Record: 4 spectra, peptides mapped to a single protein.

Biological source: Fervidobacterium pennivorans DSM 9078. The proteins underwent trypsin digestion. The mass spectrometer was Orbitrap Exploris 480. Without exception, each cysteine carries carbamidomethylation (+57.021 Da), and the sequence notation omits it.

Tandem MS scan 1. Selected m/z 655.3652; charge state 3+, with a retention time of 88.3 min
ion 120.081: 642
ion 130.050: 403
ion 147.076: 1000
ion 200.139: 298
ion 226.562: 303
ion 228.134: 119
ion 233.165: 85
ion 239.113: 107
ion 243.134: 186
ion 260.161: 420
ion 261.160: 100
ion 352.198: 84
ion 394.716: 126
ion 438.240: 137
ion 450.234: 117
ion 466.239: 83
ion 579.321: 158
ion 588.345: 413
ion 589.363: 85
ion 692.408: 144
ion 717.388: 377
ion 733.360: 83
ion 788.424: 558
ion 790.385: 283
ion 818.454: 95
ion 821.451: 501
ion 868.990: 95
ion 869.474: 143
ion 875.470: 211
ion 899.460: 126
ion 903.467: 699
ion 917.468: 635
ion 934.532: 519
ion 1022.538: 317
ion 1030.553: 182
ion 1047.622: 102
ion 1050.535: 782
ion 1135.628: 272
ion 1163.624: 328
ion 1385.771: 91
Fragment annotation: 917.468: y8 | 788.424: y7 | 934.532: b8 | 821.451: b7 | 588.345: y5 | 717.388: y6 | 200.139: a2 | 243.134: int IE | 1030.553: y9 | 579.321: b5 | 692.408: b6 | 394.716: y7^2 | 899.460: y8-H2O | 228.134: b2 | 450.234: y8-H2O^2 | 239.113: int TH | 1047.622: b9 | 818.454: y14^2 | 1385.771: y12 | 352.198: int LTH | 466.239: b4
Ranking: {"NLTHLIELLEAEGIRDK": 0.99}

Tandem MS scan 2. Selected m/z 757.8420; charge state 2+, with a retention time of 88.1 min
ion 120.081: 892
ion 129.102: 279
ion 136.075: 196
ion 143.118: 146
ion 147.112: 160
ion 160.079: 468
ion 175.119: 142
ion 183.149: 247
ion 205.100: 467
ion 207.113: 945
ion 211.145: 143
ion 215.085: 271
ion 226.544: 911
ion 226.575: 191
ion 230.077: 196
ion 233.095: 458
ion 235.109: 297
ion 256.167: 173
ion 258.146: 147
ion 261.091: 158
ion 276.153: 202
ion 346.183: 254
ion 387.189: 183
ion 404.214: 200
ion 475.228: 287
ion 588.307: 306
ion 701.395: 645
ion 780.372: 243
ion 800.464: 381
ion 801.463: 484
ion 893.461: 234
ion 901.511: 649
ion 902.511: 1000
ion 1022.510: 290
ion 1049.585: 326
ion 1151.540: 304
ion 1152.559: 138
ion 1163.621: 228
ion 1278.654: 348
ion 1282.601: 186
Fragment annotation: 120.081: F immonium | 205.100: a2 | 233.095: b2 | 1151.540: y9 | 1022.510: y8 | 129.102: y1-H2O | 215.085: b2-H2O | 780.372: y6 | 893.461: y7 | 276.153: y2 | 1282.601: y10 | 147.112: y1 | 258.146: y2-H2O
Ranking: {"MTMEEIDEFIEK": 0.99}
Likely interfering peptide: SFDNFTVLLENGR, 2+, precursor 756.38. Ions: 175.119: y1 | 235.109: b2 | 346.183: y3 | 475.228: y4 | 588.307: y5 | 701.395: y6 | 800.464: y7 | 901.511: y8

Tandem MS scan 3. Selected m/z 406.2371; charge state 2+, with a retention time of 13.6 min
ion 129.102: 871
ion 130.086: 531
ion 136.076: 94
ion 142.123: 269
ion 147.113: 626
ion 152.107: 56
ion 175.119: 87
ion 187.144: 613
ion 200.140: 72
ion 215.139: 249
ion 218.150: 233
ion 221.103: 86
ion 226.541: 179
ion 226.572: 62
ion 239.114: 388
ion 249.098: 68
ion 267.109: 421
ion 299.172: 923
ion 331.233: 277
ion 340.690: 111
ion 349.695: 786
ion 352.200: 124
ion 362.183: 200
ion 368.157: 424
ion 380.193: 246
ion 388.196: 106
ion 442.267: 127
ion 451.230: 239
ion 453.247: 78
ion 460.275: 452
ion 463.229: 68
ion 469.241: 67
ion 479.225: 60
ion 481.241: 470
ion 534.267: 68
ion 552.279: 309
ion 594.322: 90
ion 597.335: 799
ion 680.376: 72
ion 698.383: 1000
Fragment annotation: 698.383: y6 | 299.172: y5^2 | 129.102: y1-H2O | 597.335: y5 | 349.695: y6^2 | 147.113: y1 | 187.144: a2 | 130.086: y1-NH3 | 481.241: b4 | 460.275: y4 | 368.157: int THE | 267.109: int HE | 239.114: int TH | 331.233: y3 | 215.139: b2 | 380.193: int HEL | 451.230: int HELA | 218.150: y2 | 362.183: int HEL-H2O | 442.267: y4-H2O | 352.200: b3 | 340.690: y6-H2O^2 | 594.322: b5 | 221.103: int TH-H2O | 453.247: a4 | 200.140: y2-H2O | 680.376: y6-H2O | 463.229: b4-H2O | 249.098: int HE-H2O
Ranking: {"ITHELAK": 0.99}

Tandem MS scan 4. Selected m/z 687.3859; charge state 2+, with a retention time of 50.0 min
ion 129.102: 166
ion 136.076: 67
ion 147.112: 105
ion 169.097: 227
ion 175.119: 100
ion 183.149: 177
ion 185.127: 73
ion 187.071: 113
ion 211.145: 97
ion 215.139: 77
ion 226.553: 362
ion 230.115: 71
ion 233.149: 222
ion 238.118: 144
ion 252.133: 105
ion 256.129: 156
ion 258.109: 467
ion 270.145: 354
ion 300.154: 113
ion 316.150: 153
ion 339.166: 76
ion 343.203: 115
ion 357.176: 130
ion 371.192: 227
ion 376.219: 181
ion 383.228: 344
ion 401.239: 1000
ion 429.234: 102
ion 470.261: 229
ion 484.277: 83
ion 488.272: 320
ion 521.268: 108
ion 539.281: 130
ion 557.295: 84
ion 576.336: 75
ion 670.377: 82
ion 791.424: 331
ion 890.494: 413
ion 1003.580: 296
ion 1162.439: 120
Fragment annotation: 258.109: b3 | 890.494: y8 | 791.424: y7 | 1003.580: y9 | 371.192: b4 | 376.219: y3 | 129.102: y1-H2O | 300.154: int DAL | 187.071: b2 | 147.112: y1 | 484.277: b5 | 670.377: b7 | 576.336: y5 | 230.115: a3
Ranking: {"ADALLVSQTVTQK": 0.99}

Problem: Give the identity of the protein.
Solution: Cobalamin binding protein (Ferpe_0546, H9UAZ1).

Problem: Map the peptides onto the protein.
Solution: MTMEEIDEFIEK (104-115), ADALLVSQTVTQK (181-193), NLTHLIELLEAEGIRDK (199-215), ITHELAK (225-231).

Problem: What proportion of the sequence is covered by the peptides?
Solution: The coverage comes to 49 of 264 residues, or 19%.